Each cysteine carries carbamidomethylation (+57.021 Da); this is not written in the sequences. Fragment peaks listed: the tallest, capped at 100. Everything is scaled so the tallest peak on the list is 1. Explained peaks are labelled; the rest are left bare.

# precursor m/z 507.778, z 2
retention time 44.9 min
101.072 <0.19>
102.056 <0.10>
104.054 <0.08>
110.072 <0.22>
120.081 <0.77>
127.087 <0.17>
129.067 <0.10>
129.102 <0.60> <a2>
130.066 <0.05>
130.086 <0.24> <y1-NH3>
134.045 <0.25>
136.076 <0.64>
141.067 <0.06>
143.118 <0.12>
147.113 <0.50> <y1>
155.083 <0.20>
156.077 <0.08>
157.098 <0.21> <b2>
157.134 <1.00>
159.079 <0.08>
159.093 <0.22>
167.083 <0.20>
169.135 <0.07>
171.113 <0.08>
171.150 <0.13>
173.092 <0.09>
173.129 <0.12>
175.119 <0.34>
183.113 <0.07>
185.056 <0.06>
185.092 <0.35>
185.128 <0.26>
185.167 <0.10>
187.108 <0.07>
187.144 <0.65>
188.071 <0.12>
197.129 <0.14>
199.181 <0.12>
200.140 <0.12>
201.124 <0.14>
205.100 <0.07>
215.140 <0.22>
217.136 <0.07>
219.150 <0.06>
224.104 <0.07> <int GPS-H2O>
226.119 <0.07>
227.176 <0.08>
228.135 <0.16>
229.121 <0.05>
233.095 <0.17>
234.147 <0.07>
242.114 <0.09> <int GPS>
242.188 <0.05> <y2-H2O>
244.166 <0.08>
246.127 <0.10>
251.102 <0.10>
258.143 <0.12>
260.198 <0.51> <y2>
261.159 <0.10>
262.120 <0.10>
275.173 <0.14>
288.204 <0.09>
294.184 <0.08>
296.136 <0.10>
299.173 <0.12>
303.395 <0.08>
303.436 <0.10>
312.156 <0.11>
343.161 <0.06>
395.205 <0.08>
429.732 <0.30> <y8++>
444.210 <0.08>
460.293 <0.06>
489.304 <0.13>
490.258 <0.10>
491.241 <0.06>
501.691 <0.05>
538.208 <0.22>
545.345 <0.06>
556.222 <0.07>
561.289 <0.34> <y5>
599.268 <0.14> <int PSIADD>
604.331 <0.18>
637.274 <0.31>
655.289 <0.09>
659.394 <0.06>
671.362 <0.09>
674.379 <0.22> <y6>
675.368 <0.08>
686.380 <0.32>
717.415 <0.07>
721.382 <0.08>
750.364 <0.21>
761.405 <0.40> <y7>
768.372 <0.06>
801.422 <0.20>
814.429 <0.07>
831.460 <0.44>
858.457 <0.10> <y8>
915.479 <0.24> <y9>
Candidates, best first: {"VGPSIADDIK": 0.99}
Molecular formula: C44H75N11O16 | Monoisotopic mass: 1013.5393 Da | Explained intensity: 23% | Bond coverage: 7 of 9 | Observed mass: 1013.541 Da

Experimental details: The peptides result from digestion with trypsin. These are HCD spectra.